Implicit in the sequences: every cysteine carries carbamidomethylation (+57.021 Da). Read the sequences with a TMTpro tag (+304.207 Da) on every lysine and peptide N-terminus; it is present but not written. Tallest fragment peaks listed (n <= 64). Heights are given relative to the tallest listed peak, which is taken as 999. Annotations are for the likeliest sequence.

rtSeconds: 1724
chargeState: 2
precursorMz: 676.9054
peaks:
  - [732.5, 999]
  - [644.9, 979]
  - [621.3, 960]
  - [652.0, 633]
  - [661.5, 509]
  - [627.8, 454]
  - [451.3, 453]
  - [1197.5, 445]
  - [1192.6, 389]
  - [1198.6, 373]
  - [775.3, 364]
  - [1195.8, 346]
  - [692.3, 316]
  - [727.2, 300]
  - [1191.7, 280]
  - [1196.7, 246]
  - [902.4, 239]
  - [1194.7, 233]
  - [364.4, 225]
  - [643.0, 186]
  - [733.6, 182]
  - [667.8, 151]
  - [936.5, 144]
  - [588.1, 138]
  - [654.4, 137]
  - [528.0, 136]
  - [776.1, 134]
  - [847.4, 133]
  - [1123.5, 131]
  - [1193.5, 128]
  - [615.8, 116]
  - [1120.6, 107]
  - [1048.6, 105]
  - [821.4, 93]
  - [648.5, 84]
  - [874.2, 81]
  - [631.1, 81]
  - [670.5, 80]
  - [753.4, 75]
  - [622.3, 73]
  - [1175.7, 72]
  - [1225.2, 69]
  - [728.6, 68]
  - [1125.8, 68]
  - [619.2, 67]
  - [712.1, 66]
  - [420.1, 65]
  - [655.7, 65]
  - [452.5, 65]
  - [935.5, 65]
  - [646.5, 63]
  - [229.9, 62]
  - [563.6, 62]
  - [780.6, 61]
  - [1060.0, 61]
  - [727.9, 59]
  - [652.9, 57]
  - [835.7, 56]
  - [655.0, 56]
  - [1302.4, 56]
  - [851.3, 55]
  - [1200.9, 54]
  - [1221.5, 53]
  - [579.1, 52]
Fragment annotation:
* 451.3 = y1
* 621.3 = b4
* 622.3 = b4+i
* 661.5 = y3
* 667.8 = parent-18(2+)
* 692.3 = b5
* 732.5 = y4
* 733.6 = y4+i
* 847.4 = y5
* 902.4 = b7
Assignment: GGSDAPLK, probability 70%; DSNAPLK, probability 20%
Different peptides fit this precursor.
Neutral mass: 1351.796 Da

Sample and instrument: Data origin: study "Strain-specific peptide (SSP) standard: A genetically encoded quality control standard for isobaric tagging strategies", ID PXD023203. Sample: Mus musculus. The sample: material: liver; mixed channels: liver from 8 mouse strains (129S1/SvImJ, A/J, C57BL/6J, CAST/EiJ, NOD/ShiLtJ, NZO/HlLtJ, PWK/PhJ, WSB/EiJ). The proteins were cleaved with trypsin. Note that the data were acquired on Orbitrap Eclipse with CID fragmentation. Expect fragment mass errors of up to 0.5 m/z.